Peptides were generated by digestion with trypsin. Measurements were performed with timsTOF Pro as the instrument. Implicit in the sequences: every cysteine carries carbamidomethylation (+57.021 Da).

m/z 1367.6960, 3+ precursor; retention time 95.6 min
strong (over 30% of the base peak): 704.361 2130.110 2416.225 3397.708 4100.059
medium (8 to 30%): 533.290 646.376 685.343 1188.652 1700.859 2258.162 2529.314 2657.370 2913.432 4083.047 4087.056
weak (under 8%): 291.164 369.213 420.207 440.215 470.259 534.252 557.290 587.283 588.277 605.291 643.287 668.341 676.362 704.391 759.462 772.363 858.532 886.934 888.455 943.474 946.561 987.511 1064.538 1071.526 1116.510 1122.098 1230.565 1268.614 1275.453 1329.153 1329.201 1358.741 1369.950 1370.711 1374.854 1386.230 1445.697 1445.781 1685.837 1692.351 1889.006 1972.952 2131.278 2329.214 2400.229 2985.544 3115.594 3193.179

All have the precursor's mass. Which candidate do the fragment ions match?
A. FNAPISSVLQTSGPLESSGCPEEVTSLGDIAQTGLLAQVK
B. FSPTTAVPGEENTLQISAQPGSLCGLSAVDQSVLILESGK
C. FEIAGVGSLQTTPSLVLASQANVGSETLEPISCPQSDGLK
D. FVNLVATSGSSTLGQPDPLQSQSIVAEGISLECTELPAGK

B; FSPTTAVPGEENTLQISAQPGSLCGLSAVDQSVLILESGK. Totals of matched b and y ions: 0 for A, 27 for B, 0 for C and 0 for D.

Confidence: very high, 99%
Ions assigned:
y3: 291.164
int. TAVP: 369.213
y4: 420.207
int. PTTAV: 470.259
y5: 533.290
b5: 534.252
b6-18: 587.283
b6: 605.291
y6: 646.376
a7: 676.362
b7: 704.361
y7: 759.462
y8: 858.532
y17^2: 888.455
b11: 1116.510
y11: 1188.652
b12: 1230.565
y26^2: 1329.201
y13: 1358.741
y14: 1445.781
b16: 1685.837
y18: 1889.006
y21: 2130.110
y22: 2258.162
y23: 2329.214
y24: 2416.225
y25: 2529.314
y26: 2657.370
b29: 2913.432
y29: 2985.544
y33: 3397.708